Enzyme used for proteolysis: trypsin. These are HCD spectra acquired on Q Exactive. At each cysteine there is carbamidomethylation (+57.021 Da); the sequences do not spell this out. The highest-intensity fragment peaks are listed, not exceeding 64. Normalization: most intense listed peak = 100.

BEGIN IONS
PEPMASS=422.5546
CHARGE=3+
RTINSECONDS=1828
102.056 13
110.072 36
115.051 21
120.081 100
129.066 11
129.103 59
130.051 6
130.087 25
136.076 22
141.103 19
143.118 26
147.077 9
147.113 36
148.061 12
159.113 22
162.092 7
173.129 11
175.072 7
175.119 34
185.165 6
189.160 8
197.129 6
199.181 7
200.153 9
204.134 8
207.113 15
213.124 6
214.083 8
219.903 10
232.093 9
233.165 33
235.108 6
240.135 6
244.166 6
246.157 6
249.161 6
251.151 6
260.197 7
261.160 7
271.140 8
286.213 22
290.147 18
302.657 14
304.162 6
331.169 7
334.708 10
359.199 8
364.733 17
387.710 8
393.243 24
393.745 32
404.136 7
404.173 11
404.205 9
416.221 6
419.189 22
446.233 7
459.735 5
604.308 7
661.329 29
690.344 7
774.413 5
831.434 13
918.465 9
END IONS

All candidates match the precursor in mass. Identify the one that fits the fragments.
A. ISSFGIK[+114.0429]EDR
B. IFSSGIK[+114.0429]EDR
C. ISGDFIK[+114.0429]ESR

Option B. The b and y ions that match come to 9 for A, 12 for B and 1 for C.

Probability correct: 99%
Interpreted peaks: imm(E) = 102.056, imm(F) = 120.081, y1 = 175.119, int SSG-18 = 214.083, int SSG = 232.093, a2 = 233.165, b2 = 261.160, y2 = 290.147, y4^2 = 331.169, y5^2 = 387.710, y6^2 = 416.221, y3 = 419.189, y7^2 = 459.735, y4 = 661.329, y5 = 774.413, y6 = 831.434, y7 = 918.465